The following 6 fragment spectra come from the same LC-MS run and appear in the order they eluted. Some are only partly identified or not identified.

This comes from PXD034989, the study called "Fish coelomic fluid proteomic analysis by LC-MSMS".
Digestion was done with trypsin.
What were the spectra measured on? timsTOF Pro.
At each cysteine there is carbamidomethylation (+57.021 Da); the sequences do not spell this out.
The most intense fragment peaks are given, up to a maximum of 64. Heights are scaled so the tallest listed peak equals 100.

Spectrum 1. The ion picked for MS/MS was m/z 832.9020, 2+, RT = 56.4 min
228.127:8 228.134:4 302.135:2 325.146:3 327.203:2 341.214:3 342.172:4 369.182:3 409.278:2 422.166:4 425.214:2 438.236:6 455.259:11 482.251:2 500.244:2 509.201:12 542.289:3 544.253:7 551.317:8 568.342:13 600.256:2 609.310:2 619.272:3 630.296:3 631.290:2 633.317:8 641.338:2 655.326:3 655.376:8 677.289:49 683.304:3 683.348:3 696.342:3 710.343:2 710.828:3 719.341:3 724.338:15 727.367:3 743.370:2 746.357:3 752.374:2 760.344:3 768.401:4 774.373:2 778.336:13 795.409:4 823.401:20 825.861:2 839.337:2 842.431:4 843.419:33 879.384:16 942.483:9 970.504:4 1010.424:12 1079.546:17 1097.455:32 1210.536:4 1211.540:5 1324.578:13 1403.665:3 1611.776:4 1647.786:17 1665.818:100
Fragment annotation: [(228.134, "b3"), (327.203, "int(VIN)"), (341.214, "b4"), (422.166, "y3"), (438.236, "b5-NH3"), (455.259, "b5"), (509.201, "y4"), (544.253, "int(PASCK)"), (551.317, "b6-NH3"), (568.342, "b6"), (655.376, "b7"), (677.289, "y6"), (710.828, "y13-NH3 2+"), (719.341, "y13 2+"), (768.401, "b8-H2O"), (778.336, "y7"), (879.384, "y8"), (970.504, "b10-H2O"), (1010.424, "y9"), (1097.455, "y10"), (1210.536, "y11"), (1211.540, "y11 isotope"), (1324.578, "y12"), (1403.665, "b14")]
Ranking:
- AGVINLSMTTPASCKD, 99%
Theoretical neutral mass: 1663.7909 Da
Precursor neutral mass: 1663.789 Da

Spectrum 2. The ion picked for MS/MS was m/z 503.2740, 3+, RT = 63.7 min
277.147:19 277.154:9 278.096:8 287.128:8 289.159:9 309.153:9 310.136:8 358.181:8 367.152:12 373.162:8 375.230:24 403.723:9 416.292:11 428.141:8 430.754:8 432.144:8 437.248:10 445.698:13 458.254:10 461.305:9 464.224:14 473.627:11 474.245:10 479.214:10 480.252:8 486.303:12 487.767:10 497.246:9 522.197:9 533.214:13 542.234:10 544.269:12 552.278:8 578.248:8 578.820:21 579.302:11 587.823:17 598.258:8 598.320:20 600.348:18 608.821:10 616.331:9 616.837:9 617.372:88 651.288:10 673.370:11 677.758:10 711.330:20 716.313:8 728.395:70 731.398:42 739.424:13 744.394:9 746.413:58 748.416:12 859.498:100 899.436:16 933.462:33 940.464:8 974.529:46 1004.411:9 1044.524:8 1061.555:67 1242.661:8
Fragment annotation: [(277.154, "b2"), (416.292, "y3"), (486.303, "y4-NH3"), (487.767, "y8 2+"), (578.820, "y10-H2O 2+"), (587.823, "y10 2+"), (600.348, "y5-NH3"), (616.331, "y11 2+"), (616.837, "y11 2+ isotope"), (617.372, "y5"), (744.394, "b7-H2O"), (746.413, "y6"), (859.498, "y7"), (974.529, "y8"), (1044.524, "y9-NH3"), (1061.555, "y9")]
Ranking:
- YIGISDLENSLRK, 99%
Theoretical neutral mass: 1506.8042 Da
Precursor neutral mass: 1506.800 Da

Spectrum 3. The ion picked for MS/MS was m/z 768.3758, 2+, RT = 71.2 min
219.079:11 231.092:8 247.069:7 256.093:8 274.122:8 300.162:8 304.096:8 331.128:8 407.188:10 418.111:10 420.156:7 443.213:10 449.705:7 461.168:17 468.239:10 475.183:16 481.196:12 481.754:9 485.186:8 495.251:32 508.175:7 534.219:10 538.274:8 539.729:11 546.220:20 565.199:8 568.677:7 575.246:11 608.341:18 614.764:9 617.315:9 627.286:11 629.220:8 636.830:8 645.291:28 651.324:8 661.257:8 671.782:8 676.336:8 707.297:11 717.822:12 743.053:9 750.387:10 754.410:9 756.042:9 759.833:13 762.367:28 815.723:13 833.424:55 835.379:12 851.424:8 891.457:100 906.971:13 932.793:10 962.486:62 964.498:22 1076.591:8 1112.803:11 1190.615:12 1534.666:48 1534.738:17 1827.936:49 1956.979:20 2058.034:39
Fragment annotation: [(219.079, "a2"), (443.213, "int(DVDL)"), (461.168, "b4"), (481.754, "y10 2+"), (495.251, "y5"), (608.341, "y6"), (627.286, "b6-H2O"), (636.830, "y13-NH3 2+"), (645.291, "b6"), (891.457, "y9"), (962.486, "y10"), (1190.615, "y12")]
Ranking:
- MDVDLAGPEIGFGSK, 90%
Theoretical neutral mass: 1534.7337 Da
Precursor neutral mass: 1534.737 Da

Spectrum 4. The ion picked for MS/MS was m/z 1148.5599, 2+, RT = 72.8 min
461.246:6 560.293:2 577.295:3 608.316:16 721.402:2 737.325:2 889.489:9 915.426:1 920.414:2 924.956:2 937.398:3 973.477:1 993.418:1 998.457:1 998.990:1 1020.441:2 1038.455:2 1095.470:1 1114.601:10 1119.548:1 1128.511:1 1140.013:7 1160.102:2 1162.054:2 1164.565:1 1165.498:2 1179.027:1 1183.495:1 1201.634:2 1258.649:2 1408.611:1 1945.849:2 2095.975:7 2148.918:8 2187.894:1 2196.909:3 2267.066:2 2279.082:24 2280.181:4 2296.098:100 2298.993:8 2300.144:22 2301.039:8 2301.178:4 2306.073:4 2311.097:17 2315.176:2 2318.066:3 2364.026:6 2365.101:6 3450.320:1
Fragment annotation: [(461.246, "y3"), (577.295, "b5"), (608.316, "y4"), (721.402, "y5"), (737.325, "b6"), (889.489, "y7"), (915.426, "y16-H2O 2+"), (937.398, "b8"), (1020.441, "b9-H2O"), (1038.455, "b9"), (1095.470, "b10"), (1114.601, "y9"), (1201.634, "y10"), (1258.649, "y11"), (2095.975, "y18"), (2296.098, "precursor")]
Ranking:
- TVTFQCEATGSPQPAIFWQK, 99%
Theoretical neutral mass: 2295.0994 Da
Precursor neutral mass: 2295.105 Da

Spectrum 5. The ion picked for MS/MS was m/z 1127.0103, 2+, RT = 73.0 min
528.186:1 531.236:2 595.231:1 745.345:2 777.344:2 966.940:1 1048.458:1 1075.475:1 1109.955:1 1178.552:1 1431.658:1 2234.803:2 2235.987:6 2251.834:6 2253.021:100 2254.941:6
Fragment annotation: [(595.231, "b6"), (745.345, "y7"), (1075.475, "y10"), (1178.552, "b11"), (1431.658, "y13"), (2253.021, "precursor")]
Ranking:
- YGGSETNLGIWGSWSGPENNK, 60%
Precursor neutral mass: 2252.006 Da

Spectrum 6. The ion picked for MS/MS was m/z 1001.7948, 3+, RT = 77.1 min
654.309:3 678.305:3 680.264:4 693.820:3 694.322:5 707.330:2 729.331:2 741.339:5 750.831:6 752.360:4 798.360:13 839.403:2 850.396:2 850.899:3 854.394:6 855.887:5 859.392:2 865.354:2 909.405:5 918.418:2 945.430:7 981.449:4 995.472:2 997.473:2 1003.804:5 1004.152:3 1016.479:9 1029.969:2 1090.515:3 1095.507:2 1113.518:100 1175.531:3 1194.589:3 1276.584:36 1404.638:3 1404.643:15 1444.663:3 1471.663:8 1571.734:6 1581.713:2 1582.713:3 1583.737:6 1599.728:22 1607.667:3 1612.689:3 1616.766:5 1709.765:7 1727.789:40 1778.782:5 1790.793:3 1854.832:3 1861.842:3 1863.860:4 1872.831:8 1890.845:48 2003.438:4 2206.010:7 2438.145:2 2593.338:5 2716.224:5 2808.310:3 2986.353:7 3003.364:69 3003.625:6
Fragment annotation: [(654.309, "y6"), (680.264, "b5"), (693.820, "y13-H2O 2+"), (741.339, "y7"), (750.831, "b12 2+"), (752.360, "y14 2+"), (798.360, "y8"), (855.887, "b14-NH3 2+"), (909.405, "b7"), (918.418, "y17-NH3 2+"), (945.430, "y9"), (1016.479, "y10"), (1029.969, "b17 2+"), (1095.507, "y11-H2O"), (1113.518, "y11"), (1175.531, "b20 2+"), (1276.584, "y12"), (1404.643, "y13"), (1571.734, "a13"), (1581.713, "b13-H2O"), (1582.713, "b13-NH3"), (1599.728, "b13"), (1709.765, "b14-H2O"), (1727.789, "b14"), (1872.831, "b15-H2O"), (1890.845, "b15"), (2206.010, "b18"), (2438.145, "y22"), (2716.224, "y24"), (3003.364, "precursor")]
Ranking:
- WTDYNTKELSDFVQYPAFGSGGEYTK, 99%
Theoretical neutral mass: 3002.3610 Da
Precursor neutral mass: 3002.363 Da